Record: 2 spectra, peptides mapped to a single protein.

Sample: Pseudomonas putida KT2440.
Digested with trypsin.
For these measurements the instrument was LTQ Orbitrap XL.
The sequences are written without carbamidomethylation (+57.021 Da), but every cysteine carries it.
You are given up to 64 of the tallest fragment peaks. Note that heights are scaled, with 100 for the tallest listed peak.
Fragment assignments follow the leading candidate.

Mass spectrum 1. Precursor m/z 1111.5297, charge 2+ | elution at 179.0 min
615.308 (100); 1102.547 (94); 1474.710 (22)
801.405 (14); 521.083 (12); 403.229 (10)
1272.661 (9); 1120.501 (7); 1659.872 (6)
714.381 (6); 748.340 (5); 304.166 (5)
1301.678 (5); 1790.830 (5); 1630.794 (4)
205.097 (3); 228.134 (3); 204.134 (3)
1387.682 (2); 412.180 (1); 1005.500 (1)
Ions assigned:
mz,ion
204.134,y2
403.229,y4
615.308,y6
714.381,y7
801.405,y8
1005.500,y10
1102.547,y11
1272.661,y13
1387.682,y14
1474.710,y15
1630.794,y17
1790.830,y18
205.097,b2
304.166,b3
748.340,b7
1120.501,b11
228.134,internal-VQ
412.180,internal-PDAQ
Candidate sequences:
1) GFVQCGVSDGLPGFSVPDAQGK | 0.99

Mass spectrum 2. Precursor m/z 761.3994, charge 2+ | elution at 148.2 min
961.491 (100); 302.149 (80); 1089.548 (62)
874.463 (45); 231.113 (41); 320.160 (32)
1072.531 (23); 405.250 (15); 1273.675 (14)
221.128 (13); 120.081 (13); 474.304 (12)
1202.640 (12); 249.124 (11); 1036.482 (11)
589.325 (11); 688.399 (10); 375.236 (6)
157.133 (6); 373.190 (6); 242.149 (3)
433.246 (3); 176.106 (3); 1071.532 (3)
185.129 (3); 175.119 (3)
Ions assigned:
mz,ion
175.119,y1
375.236,y3
474.304,y4
589.325,y5
688.399,y6
874.463,y8
961.491,y9
1089.548,y10
1202.640,y11
1273.675,y12
249.124,b2
320.160,b3
433.246,b4
1072.531,y10-NH3
231.113,b2-H2O
302.149,b3-H2O
221.128,a2
405.250,a4
157.133,internal-AL-CO
185.129,internal-AL
242.149,internal-LQ
120.081,imm. F
Candidate sequences:
1) FTALQSGEVDVLSR | 0.99

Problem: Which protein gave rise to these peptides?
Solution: Amino-acid ABC transporter-binding protein YhdW (yhdW, Q88NB5).

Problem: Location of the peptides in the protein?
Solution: GFVQCGVSDGLPGFSVPDAQGK (36-57), FTALQSGEVDVLSR (91-104).

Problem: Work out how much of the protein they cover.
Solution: Residue count: 36 covered of 342 total (11%).